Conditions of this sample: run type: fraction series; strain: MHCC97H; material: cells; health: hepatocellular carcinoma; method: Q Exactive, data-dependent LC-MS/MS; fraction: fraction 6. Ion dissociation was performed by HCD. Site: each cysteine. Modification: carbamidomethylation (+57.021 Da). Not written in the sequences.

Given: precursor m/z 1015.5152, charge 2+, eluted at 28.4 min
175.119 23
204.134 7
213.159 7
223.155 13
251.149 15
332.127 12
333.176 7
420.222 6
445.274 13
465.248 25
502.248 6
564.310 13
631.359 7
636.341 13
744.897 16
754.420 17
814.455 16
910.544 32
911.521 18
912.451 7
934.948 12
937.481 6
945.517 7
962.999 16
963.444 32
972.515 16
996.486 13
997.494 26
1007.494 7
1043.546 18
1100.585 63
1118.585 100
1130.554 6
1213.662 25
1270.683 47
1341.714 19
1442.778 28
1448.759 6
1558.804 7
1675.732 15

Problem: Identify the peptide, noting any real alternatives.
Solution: GVSSQETAGIGASAHLVNFKG (high)

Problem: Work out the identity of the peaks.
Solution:
- y2, 204.134
- y4, 465.248
- y5, 564.310
- y7, 814.455
- b10-H2O, 912.451
- y19++, 937.481
- y9, 972.515
- y10, 1043.546
- y11, 1100.585
- y12, 1213.662
- y13, 1270.683
- y14, 1341.714
- y15, 1442.778

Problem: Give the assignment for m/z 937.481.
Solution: You are looking at y19++ at m/z 937.481, which corresponds to the last 19 residues (SSQETAGIGASAHLVNFKG), charge 2+.

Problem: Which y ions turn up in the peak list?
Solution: y2, y4, y5, y7, y9, y10, y11, y12, y13, y14, y15 and y19.

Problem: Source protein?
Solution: Nicotinamide phosphoribosyltransferase (NAMPT, P43490), residues 197 to 217.

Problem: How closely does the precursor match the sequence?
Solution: Using the theoretical m/z of 1015.5187, one obtains an error of -3.5 ppm.